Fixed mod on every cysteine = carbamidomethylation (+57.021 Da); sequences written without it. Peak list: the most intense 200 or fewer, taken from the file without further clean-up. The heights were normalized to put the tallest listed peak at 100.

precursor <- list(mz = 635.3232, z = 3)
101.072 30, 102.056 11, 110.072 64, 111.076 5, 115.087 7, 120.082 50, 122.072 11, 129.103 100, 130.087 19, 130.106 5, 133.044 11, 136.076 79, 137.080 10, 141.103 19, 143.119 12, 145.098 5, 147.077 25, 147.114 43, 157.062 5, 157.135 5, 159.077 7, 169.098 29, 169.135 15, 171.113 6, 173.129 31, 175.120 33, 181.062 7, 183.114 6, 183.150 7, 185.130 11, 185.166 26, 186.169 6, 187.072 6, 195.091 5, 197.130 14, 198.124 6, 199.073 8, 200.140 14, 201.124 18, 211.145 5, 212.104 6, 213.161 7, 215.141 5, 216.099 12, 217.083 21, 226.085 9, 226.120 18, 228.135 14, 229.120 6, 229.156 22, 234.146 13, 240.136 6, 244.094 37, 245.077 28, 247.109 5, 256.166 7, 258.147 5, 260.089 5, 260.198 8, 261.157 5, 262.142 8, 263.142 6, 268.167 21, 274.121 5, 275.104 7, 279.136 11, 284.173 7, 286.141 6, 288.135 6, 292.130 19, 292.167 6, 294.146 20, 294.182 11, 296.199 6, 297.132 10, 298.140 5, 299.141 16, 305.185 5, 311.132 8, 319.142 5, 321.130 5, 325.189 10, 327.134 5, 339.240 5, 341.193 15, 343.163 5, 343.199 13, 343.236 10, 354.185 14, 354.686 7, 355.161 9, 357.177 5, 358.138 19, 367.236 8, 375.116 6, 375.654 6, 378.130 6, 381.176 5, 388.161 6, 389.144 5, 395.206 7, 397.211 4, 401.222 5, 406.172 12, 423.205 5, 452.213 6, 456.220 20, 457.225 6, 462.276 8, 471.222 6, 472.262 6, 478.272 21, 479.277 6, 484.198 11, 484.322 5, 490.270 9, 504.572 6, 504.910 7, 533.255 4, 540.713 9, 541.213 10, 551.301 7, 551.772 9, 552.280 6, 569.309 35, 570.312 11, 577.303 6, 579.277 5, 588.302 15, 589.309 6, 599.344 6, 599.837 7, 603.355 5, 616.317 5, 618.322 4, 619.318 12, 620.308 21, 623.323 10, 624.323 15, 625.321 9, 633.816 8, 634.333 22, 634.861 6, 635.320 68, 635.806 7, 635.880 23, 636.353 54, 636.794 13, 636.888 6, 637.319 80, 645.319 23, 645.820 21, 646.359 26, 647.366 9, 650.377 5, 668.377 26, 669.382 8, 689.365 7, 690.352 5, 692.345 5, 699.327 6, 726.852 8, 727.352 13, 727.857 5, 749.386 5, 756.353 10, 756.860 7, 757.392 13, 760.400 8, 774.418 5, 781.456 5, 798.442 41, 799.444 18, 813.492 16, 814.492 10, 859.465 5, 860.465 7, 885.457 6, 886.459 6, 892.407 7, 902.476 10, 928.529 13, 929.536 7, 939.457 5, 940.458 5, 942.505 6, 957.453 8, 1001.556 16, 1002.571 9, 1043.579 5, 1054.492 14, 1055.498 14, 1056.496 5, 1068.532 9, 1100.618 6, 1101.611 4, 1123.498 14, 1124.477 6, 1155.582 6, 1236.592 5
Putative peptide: YKGEVTASGDDLVIDGHK (confidence 90%)
Chemical formula: C82H130N22O30
Mass error: +8.1 ppm
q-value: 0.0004
From protein: Glyceraldehyde-3-phosphate dehydrogenase (TDH3, Q5ADM7)
Protein positions: 55-72
Peak assignments: y1 (147.114), y2 (284.173), y3 (341.193), y4 (456.220), y5 (569.309), y6 (668.377), y7 (781.456), y10 (1068.532), y11 (1155.582), b2 (292.167), b5 (577.303), b7 (749.386), b11 (1123.498), b12 (1236.592), y1-H2O (129.103), y1-NH3 (130.087), y5-H2O (551.301), precursor^3+ (635.320), immonium E (102.056), immonium H (110.072), immonium Y (136.076), immonium H isotope (111.076), y1-H2O isotope (130.106), immonium Y isotope (137.080), y4 isotope (457.225), y5 isotope (570.312), y6 isotope (669.382)
Probable co-eluting peptide: APVVQQPAPSFK [z=2] - b2 (169.098), b3 (268.167), y2 (294.182), b4 (367.236), y4 (478.272), y6 (646.359), y7 (774.418), y8 (902.476), y10 (1100.618)

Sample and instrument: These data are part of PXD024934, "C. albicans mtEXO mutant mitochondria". The sample comes from Candida albicans. Sample conditions: material: isolated mitochondria; extract: FASP trypsin digest. Peptides were generated by digestion with trypsin. Mass spectrometer: LTQ Orbitrap Elite. Fragmentation method: HCD.